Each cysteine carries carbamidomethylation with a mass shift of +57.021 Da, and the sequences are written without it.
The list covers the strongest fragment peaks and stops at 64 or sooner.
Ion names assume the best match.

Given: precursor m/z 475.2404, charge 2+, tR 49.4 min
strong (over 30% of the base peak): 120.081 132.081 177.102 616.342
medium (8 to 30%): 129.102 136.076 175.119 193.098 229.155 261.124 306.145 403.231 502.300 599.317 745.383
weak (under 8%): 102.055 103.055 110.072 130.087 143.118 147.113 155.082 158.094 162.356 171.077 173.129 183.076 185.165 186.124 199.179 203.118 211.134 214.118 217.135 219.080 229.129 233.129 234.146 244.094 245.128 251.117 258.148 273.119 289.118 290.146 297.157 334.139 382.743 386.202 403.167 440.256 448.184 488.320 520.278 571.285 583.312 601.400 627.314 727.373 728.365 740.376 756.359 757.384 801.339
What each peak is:
147.113 → y1
502.300 → y4
616.342 → y5
334.139 → b3
448.184 → b4
129.102 → y1-H2O
130.087 → y1-NH3
599.317 → y5-NH3
306.145 → a3
Peptide call: TMTNQNIK - moderate

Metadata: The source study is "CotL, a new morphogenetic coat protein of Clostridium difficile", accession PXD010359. The sample under study is from Clostridioides difficile 630. Experimental condition: strain: 630; material: spores; extract: total spore proteins, urea 8 M. Protease for the digest: trypsin. Acquired on Q Exactive HF with HCD.